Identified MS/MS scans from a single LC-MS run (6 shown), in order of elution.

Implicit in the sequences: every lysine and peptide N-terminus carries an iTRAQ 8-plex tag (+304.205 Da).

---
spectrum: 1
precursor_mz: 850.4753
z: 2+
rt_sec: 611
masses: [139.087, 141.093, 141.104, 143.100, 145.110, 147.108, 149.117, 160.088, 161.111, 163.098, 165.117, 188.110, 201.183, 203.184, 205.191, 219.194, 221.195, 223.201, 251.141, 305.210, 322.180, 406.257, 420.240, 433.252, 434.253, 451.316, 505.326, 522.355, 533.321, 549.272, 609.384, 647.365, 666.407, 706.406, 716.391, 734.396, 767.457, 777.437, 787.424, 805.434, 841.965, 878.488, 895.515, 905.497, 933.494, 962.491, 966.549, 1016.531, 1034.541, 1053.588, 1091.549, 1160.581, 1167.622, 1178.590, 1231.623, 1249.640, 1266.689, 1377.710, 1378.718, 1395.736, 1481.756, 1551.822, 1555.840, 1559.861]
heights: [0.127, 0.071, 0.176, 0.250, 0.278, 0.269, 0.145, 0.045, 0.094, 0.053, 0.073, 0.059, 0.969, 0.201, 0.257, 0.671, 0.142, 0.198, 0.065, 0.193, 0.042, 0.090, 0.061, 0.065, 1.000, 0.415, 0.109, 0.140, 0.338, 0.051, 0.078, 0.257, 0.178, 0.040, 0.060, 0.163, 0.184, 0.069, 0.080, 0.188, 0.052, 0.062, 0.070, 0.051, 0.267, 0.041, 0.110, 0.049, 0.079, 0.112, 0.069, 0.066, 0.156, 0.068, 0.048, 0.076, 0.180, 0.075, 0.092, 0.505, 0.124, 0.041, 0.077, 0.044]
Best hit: EVNSAQTGSAK
Confidence: near certain
Monoisotopic mass: 1698.9362 Da
Explained intensity: 49%
Neutral mass: 1698.936 Da
What each peak is: b1 = 434.25, y1 = 451.32, b2 = 533.32, b6 = 933.49, b3 = 647.37, whole tag = 305.21, b5 = 805.43, y5 = 767.46, y10 = 1266.69, y4 = 666.41, b4 = 734.40, y9 = 1167.62, y2 = 522.36, y8 = 1053.59, y7 = 966.55, a2 = 505.33, a1 = 406.26, b5-H2O = 787.42, b7 = 1034.54, y3 = 609.38, b10 = 1249.64, y6 = 895.52, b8 = 1091.55, a5 = 777.44, b9 = 1178.59, b9-H2O = 1160.58, y6-NH3 = 878.49, b4-H2O = 716.39, prec-NH3(2+) = 841.97, a6 = 905.50, b7-H2O = 1016.53, b10-H2O = 1231.62, a4 = 706.41

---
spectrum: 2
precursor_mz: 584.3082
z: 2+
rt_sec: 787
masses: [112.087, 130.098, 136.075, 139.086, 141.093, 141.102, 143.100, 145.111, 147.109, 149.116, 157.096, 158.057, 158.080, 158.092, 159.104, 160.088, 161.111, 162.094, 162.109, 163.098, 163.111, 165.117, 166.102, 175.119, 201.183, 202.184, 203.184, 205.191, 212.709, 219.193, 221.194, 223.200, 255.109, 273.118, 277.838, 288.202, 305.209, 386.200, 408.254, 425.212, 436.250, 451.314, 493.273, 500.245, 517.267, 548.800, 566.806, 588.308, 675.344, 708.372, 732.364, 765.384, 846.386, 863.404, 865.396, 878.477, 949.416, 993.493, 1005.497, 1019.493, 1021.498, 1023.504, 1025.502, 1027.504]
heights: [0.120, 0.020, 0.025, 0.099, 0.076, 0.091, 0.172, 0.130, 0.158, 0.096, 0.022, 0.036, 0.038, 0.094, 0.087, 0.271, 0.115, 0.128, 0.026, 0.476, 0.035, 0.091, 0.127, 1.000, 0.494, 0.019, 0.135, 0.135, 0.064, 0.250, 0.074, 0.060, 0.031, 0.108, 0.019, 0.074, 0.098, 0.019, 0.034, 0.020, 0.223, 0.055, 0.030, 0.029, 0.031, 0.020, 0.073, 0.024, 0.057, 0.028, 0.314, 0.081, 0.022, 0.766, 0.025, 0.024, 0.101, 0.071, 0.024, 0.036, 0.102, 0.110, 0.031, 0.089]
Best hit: MGSAGGLDR
Confidence: near certain
Monoisotopic mass: 1166.6021 Da
Explained intensity: 30%
Neutral mass: 1166.602 Da
What each peak is: y1 = 175.12, y8 = 732.36, b1 = 436.25, Imm-R-NH3 = 112.09, y2-NH3 = 273.12, y1-NH3 = 158.09, b6 = 765.38, b8 = 993.49, y7 = 675.34, a1 = 408.25, y5 = 517.27, b2 = 493.27, y5-NH3 = 500.25, b5 = 708.37, y6 = 588.31, b7 = 878.48, y3-NH3 = 386.20

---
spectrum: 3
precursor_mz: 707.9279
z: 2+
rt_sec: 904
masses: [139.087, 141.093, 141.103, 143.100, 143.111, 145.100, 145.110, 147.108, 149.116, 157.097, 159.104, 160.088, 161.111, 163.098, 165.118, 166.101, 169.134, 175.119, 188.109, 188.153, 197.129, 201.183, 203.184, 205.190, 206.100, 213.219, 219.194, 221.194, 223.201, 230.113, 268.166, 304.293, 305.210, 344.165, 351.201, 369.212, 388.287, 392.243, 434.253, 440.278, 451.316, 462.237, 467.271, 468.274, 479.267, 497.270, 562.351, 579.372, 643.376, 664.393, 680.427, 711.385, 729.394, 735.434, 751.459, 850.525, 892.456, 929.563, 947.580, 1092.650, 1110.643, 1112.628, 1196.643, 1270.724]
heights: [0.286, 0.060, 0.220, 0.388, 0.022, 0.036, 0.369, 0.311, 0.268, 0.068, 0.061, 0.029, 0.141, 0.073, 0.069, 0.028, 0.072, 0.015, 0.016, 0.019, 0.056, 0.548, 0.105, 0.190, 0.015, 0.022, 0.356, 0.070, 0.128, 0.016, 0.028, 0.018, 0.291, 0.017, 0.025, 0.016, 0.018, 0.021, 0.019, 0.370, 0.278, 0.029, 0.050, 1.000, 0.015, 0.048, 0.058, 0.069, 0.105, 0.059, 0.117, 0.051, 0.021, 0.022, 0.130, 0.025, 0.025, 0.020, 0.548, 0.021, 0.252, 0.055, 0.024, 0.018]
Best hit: YPVATQK
Confidence: near certain
Monoisotopic mass: 1413.8441 Da
Explained intensity: 39%
Neutral mass: 1413.841 Da
What each peak is: b1 = 468.27, y6 = 947.58, a1 = 440.28, whole tag = 305.21, y1 = 451.32, y4 = 751.46, y3 = 680.43, y2 = 579.37, b3 = 664.39, y2-NH3 = 562.35, internal PVATQ = 497.27, internal PVA = 268.17, y5 = 850.53, b4 = 735.43, y6-H2O = 929.56, internal PVAT = 369.21

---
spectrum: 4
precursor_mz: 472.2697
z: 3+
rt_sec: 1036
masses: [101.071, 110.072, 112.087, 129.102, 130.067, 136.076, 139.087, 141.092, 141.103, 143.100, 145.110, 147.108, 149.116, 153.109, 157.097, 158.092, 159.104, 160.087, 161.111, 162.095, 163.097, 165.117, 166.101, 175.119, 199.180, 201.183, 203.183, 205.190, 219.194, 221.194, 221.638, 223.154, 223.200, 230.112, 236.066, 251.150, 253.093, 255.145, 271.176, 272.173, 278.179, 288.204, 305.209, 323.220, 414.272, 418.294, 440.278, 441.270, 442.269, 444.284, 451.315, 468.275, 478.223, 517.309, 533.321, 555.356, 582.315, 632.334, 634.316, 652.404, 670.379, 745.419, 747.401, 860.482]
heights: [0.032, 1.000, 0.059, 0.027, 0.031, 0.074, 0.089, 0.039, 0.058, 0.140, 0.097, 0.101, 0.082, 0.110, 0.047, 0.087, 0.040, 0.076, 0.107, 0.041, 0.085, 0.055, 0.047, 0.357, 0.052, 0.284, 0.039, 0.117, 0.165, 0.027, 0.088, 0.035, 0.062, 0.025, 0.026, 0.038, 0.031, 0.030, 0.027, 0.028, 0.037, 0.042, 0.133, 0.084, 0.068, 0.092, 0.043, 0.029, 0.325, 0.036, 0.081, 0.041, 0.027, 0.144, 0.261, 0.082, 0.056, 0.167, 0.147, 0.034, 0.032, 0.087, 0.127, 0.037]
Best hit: IDHLDTQIR
Confidence: near certain
Monoisotopic mass: 1413.7883 Da
Explained intensity: 41%
Neutral mass: 1413.787 Da
What each peak is: Imm-H = 110.07, y1 = 175.12, b2 = 533.32, y5 = 632.33, y4 = 517.31, whole tag = 305.21, b1 = 418.29, y1-NH3 = 158.09, y6 = 745.42, Imm-R-NH3 = 112.09, y2 = 288.20, Imm-Q = 101.07, b3 = 670.38, y2-NH3 = 271.18
Likely co-fragmented peptide: HLIIGVTSDR (3+, m/z 472.28): y4 = 478.22, b2 = 555.36, y6 = 634.32, y7 = 747.40, y8 = 860.48

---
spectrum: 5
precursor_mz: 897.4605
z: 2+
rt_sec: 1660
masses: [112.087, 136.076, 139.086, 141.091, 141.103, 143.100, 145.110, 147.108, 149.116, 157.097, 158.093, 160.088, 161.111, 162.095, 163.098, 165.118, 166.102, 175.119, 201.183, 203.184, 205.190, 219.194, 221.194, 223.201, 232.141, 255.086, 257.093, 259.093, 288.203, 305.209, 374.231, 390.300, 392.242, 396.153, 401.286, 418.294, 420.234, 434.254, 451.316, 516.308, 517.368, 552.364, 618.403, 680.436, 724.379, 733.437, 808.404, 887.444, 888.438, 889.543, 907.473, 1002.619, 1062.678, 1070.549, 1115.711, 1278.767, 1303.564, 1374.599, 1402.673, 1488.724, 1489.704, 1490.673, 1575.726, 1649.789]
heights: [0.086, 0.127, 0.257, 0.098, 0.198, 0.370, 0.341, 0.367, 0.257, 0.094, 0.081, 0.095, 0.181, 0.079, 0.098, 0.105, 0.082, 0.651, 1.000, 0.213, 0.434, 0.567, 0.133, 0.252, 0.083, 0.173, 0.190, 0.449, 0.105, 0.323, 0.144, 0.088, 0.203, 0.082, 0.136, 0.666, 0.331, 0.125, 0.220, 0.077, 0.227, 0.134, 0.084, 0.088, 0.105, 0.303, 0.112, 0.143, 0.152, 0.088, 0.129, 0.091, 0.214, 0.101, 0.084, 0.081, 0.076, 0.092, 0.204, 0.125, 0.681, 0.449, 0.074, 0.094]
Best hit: SGGSSQVYFMTLGR
Confidence: very likely
Monoisotopic mass: 1792.9085 Da
Explained intensity: 17%
Neutral mass: 1792.906 Da
What each peak is: y1 = 175.12, whole tag = 305.21, y13 = 1402.67, b1 = 392.24, y7 = 887.44, b7 = 907.47, Imm-Y = 136.08, b6 = 808.40, y6 = 724.38, b8 = 1070.55, Imm-R-NH3 = 112.09, y2 = 232.14, y1-NH3 = 158.09

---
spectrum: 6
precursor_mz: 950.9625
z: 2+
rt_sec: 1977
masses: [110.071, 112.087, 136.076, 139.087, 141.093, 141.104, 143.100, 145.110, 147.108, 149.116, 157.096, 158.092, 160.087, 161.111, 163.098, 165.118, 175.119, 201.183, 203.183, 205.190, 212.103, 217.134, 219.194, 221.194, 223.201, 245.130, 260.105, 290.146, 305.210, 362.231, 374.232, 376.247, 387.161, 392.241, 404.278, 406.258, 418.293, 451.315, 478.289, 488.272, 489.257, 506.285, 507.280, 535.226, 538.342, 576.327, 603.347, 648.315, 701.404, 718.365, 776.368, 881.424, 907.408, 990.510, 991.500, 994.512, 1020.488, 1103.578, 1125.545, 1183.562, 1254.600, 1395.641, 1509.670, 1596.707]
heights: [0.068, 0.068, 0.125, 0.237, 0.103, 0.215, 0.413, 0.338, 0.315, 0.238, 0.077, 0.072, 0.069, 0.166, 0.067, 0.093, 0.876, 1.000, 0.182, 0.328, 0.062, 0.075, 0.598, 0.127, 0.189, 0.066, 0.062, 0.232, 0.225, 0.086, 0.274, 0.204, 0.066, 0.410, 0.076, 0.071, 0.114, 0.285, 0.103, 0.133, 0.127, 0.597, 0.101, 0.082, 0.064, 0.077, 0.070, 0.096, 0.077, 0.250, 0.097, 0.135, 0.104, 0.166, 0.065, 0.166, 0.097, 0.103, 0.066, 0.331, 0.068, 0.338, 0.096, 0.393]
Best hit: SNPDYLMQLMNDR
Confidence: near certain
Monoisotopic mass: 1899.9126 Da
Explained intensity: 40%
Neutral mass: 1899.910 Da
What each peak is: y1 = 175.12, b2 = 506.29, b1 = 392.24, y11 = 1395.64, y9 = 1183.56, b4 = 718.37, y2 = 290.15, whole tag = 305.21, b6 = 994.51, b5 = 881.42, b2-H2O = 488.27, b2-NH3 = 489.26, Imm-Y = 136.08, y7 = 907.41, a2 = 478.29, y6 = 776.37, y8 = 1020.49, y5 = 648.32, y12 = 1509.67, y4 = 535.23, y1-NH3 = 158.09, b3 = 603.35, Imm-R-NH3 = 112.09, y3-NH3 = 387.16, b7 = 1125.55

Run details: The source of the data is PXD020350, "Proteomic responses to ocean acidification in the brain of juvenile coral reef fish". The biological material was derived from Acanthochromis polyacanthus. The study examines how elevated CO2 (short-term, long-term developmental and inter-generational exposure) affects the brain proteome of 5-week-old juvenile spiny damselfish whose parents were either behaviourally sensitive or tolerant to elevated CO2. Pools of three brains per treatment and parental phenotype were labelled with iTRAQ 8-plex, giving two experiments (two family lines) each mixing four CO2 treatments for two parental phenotypes. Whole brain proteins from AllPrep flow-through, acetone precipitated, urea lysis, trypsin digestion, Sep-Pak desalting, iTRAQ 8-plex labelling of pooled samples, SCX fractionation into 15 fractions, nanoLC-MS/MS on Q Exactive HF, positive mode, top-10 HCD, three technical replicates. The sample: material: whole brain; time: juvenile, 5 weeks old; extract: protein, tryptic peptides, SCX fractionated; mixed channels: control and elevated CO2 (short-term, long-term, inter-generational) for sensitive and tolerant parental phenotypes. Enzymatic digestion was performed using trypsin. The experiment used Q Exactive HF as its mass spectrometer.